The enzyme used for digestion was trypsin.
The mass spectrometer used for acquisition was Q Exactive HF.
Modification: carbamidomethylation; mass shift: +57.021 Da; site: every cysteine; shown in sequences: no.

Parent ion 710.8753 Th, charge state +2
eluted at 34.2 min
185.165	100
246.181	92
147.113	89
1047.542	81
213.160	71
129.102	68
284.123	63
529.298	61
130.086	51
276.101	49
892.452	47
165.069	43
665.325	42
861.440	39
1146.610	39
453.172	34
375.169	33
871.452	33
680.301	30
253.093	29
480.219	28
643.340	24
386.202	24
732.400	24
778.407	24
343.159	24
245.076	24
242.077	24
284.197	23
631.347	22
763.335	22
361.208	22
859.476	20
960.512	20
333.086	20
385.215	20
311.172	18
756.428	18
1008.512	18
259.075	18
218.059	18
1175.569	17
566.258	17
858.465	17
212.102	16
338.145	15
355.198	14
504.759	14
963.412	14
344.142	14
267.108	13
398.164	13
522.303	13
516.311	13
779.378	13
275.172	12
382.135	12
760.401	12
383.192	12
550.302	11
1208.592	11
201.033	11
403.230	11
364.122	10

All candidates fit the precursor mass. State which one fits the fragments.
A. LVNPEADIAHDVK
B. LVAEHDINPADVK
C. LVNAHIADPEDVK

Answer: B
Matched b and y ions: 6 for A, 17 for B and 6 for C.

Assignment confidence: 0.99
Identified fragments: 129.102 y1-H2O; 130.086 y1-NH3; 147.113 y1; 185.165 a2; 212.102 internal-NP; 213.160 b2; 246.181 y2; 253.093 internal-HD; 267.108 internal-EH; 284.123 internal-PAD; 284.197 b3; 338.145 internal-AEH; 343.159 internal-DIN; 361.208 y3; 382.135 internal-EHD; 383.192 internal-PADV; 398.164 internal-NPAD; 453.172 internal-AEHD; 480.219 internal-HDIN; 504.759 y9^2; 522.303 a5; 529.298 y5; 550.302 b5; 643.340 y6; 665.325 b6; 756.428 y7; 760.401 b7-H2O; 778.407 b7; 871.452 y8; 892.452 b8; 1008.512 y9; 1175.569 b11; 1208.592 y11
Likely co-fragmented peptide: M(+15.99)QVSVETTQGLGR [z=2] - 276.101 b2; 375.169 b3; 732.400 y7; 861.440 y8; 960.512 y9; 1047.542 y10; 1146.610 y11